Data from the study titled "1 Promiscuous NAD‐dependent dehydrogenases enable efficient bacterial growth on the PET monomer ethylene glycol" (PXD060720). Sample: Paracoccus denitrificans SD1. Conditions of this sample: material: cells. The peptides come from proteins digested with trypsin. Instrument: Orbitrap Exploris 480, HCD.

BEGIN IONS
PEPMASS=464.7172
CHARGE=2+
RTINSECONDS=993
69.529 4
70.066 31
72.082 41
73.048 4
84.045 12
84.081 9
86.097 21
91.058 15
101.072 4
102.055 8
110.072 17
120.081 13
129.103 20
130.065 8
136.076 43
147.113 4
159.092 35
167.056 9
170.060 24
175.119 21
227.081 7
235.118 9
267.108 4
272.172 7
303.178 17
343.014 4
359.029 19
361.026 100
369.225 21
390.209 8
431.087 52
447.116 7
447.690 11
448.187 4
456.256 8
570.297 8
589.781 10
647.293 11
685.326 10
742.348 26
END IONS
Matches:
1. WGDNSPPR	0.99
Mods: none
Formula: C40H57N13O13
Matched intensity: 24%
Bonds covered: 7 of 7
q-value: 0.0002
From protein: Glutamate racemase (murI, A1B945)
Protein's organism: Paracoccus denitrificans
Fragment ions: {"70.07": "P immonium", "159.09": "W immonium", "175.12": "y1", "272.17": "y2", "369.23": "y3", "456.26": "y4", "570.30": "y5", "685.33": "y6", "742.35": "y7"}